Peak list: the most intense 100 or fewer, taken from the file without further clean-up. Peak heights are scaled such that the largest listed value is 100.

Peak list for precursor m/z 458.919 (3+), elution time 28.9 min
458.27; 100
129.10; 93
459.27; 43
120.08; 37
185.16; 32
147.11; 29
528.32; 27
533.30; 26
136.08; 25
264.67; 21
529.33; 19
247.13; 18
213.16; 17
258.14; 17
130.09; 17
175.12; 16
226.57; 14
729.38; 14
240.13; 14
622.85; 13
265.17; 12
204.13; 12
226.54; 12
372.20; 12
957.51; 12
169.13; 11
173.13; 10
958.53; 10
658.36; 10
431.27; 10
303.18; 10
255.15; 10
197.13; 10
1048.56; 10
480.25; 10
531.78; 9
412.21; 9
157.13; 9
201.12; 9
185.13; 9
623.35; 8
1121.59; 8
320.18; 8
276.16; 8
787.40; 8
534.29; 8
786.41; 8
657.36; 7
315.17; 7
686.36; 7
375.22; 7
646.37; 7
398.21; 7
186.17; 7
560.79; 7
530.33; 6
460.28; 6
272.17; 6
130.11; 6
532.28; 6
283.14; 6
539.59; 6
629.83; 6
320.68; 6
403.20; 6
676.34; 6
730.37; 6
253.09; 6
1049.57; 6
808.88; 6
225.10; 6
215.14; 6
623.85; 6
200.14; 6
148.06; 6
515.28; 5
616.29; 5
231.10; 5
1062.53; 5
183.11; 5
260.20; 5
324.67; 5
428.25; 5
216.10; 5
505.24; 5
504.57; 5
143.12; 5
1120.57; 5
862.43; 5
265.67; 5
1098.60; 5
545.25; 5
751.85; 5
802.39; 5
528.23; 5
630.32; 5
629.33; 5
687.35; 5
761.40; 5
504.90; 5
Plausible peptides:
#1 IAKDVSDIGTVEK (0.99)
Matched intensity: 25%
Backbone bonds with an ion: 9 of 12
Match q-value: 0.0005
Protein: Translation initiation factor IF-3 (infC, H9UA51)
Position in protein: 123-135
Neutral mass: 1373.735 Da
Assignments:
129.10 → y1-H2O
147.11 → y1
533.30 → y5
258.14 → y2-H2O
130.09 → y1-NH3
729.38 → b7
372.20 → y7-H2O++
531.78 → y10++
157.13 → a2
185.13 → b2
276.16 → y2
375.22 → y3
646.37 → y6
130.11 → y1-H2O 13C
532.28 → y10++ 13C
515.28 → y5-H2O
1062.53 → y10
428.25 → b4
761.40 → y7

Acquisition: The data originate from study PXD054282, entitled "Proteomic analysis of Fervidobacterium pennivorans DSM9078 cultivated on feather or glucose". The origin of the sample is Fervidobacterium pennivorans DSM 9078. Experimental condition: strain: DSM 9078; genome: CP003260. Protein cleavage by trypsin. The instrument was Orbitrap Exploris 480.